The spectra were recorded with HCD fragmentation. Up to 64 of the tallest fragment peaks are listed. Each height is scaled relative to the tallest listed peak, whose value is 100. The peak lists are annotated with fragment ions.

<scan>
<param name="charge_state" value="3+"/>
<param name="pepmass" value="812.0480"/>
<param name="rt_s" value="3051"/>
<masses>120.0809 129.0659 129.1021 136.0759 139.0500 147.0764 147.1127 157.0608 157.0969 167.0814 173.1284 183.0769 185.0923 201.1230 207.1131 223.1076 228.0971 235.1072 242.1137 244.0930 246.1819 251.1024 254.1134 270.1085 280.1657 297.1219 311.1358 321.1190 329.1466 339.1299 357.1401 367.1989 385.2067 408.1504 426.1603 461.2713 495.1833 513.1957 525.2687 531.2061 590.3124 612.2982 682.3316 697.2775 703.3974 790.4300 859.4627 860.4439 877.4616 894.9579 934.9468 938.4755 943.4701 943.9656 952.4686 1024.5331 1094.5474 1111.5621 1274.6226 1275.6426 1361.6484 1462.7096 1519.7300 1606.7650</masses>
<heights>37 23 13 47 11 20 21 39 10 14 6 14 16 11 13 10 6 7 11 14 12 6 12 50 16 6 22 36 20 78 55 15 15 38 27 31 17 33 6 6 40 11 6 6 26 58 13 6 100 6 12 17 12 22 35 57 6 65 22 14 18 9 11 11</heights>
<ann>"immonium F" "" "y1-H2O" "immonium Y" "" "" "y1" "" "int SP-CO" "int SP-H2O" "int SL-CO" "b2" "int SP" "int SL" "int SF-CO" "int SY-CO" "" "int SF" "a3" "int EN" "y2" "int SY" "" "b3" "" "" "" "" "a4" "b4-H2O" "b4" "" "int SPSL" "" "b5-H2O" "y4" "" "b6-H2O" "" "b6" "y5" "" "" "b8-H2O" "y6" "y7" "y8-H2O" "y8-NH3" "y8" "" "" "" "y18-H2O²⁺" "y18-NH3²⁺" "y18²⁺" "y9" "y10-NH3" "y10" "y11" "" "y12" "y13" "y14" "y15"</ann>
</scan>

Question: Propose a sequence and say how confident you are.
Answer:
1) [Gln->pyro-Glu]-QASSSSPSLSGTSYSFSSLENTVK (prob. 99%)

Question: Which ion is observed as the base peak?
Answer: You are looking at y8 at m/z 877.4616, which corresponds to the last 8 residues (SSLENTVK), charge 1+.

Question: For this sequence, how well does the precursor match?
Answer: We calculate m/z 812.0467, so the error is +1.6 ppm.

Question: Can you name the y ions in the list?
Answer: y1, y2, y4, y5, y6, y7, y8, y9, y10, y11, y12, y13, y14, y15 and y18.